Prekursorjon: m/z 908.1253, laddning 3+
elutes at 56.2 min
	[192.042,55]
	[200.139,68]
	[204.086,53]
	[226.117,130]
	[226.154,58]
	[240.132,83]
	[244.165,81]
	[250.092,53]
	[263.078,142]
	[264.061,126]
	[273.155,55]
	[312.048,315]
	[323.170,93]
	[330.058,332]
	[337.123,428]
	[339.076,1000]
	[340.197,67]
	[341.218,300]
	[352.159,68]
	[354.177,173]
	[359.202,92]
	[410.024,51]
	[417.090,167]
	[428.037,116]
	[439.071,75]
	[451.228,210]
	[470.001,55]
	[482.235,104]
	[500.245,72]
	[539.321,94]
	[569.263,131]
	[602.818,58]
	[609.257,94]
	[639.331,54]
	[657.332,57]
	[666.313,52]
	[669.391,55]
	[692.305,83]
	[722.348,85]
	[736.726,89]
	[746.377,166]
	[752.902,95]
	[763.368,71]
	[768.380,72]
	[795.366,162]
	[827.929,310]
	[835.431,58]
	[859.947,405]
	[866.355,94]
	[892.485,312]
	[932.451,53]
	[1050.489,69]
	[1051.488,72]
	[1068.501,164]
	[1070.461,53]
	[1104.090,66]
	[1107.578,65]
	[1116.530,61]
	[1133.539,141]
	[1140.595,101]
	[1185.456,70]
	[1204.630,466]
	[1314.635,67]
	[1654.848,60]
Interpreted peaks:
* 244.165 = y2 +PK
* 341.218 = y3 +P
* 539.321 = y5 +PT
* 892.485 = y8 +PQQ
* 1107.578 = y10 +SQ
* 1204.630 = y11 +P
* 602.818 = y11^2
* 1654.848 = y15
* 827.929 = y15^2
* 500.245 = b6
* 1068.501 = b11
* 226.154 = y2-18
* 354.177 = b5-18
* 482.235 = b6-18
* 569.263 = b7-18
* 666.313 = b8-18
* 795.366 = b9-17
* 1050.489 = b11-18
* 323.170 = internal-QPP
* 451.228 = internal-QQPP
* 1051.488 = b11-18 iso1
Candidate peptides:
1. GSGVAQSPQQQPPQQPSQPQQPTPPK	very likely
Molecular formula: C116H184N36O40; Theoretical neutral mass: 2721.3471 Da; Precursor error: +2.6 ppm; Taxon: Rattus norvegicus; Observed mass: 2721.354 Da; Order not shown by the fragments: G1-Q6, S7-Q11, P12-Q15, S17-Q18, P19-Q21, P22-T23, P25-K26

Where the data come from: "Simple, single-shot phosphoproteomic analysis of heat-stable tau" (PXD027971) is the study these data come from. The study's record names Macaca mulatta and Rattus norvegicus. Cleavage enzyme: trypsin. The instrument used was Q Exactive.